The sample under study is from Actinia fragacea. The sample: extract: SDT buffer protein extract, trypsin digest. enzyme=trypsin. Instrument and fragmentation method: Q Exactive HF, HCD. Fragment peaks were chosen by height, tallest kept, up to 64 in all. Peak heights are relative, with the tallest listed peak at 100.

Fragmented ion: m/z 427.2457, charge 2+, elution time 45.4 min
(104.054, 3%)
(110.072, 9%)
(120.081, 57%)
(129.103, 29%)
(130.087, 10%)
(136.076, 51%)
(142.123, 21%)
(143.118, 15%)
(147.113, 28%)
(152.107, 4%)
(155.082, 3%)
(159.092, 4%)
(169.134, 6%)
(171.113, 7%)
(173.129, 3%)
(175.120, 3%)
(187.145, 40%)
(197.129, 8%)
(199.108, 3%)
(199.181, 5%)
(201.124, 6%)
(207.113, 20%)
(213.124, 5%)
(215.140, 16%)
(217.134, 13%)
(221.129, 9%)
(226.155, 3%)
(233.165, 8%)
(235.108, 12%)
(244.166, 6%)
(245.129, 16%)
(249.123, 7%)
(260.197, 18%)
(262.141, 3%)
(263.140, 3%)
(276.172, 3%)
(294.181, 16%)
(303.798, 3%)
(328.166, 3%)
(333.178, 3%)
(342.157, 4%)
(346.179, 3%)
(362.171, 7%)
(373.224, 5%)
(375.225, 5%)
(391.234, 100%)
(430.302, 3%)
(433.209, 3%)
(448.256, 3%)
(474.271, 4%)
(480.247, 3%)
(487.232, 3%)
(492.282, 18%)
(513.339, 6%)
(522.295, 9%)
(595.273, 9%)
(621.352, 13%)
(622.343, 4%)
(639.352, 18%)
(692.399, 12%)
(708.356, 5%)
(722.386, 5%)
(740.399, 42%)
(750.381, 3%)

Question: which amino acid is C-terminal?
Residue: lysine (K).

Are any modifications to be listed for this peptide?
Modifications to report: none.

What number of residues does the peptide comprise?
Length: 7 residues.

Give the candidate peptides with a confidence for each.
* ITFTPFK: 99%

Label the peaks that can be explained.
imm. F 120.08, y1-H2O 129.10, y1-NH3 130.09, y1 147.11, int(TP-CO) 171.11, a2 187.15, b2-H2O 197.13, int(TP) 199.11, b2 215.14, int(PF-CO) 217.13, int(TF-CO) 221.13, int(PF) 245.13, int(TF) 249.12, y2-H2O 276.17, y2 294.18, int(FTP-H2O) 328.17, int(FTP) 346.18, y3-H2O 373.22, y3 391.23, y4-H2O 474.27, y4 492.28, y5 639.35, y6-H2O 722.39, y6 740.40